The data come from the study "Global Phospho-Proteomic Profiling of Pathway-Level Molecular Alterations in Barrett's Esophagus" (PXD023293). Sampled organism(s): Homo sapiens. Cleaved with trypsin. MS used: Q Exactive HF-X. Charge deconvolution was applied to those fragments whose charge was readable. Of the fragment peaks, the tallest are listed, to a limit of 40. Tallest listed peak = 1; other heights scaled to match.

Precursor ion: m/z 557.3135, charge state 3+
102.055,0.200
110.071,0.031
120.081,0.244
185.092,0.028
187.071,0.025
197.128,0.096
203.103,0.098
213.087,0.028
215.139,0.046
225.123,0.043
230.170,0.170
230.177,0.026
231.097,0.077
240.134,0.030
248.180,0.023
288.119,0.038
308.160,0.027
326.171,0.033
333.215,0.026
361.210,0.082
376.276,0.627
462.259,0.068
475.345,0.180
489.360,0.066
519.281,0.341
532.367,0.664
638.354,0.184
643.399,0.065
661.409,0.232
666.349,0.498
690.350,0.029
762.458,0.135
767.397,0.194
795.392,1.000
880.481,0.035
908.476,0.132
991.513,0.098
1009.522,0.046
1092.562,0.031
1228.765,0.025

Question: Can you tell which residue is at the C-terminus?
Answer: K, lysine.

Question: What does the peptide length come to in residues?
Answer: The peptide is 11 residues long.

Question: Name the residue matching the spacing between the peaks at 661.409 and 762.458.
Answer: A gap of 101.049 fits threonine (T), residue mass 101.048.

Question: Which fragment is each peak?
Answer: 376.276 = y1, 475.345 = y2, 532.367 = y3, 661.409 = y4, 762.458 = y5, 361.210 = b1, 462.259 = b2, 519.281 = b3, 666.349 = b4, 795.392 = b5, 908.476 = b6, 1009.522 = b7, 643.399 = y4-H2O, 991.513 = b7-H2O, 333.215 = a1, 638.354 = a4, 767.397 = a5, 880.481 = a6, 187.071 = internal-EG, 197.128 = internal-LT-H2O, 203.103 = internal-TE-CO, 213.087 = internal-TE-H2O, 215.139 = internal-LT, 231.097 = internal-TE, 288.119 = internal-TEG, 102.055 = imm E, 120.081 = imm F, 230.170 = intact tag

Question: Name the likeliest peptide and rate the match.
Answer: [+229.1629]-MTGFELTEGVK[+229.1629], 0.99

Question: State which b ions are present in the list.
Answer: b1, b2, b3, b4, b5, b6 and b7.

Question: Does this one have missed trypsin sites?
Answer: There are none.

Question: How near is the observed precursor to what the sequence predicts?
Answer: We calculate m/z 557.3127, so the error is +1.5 ppm.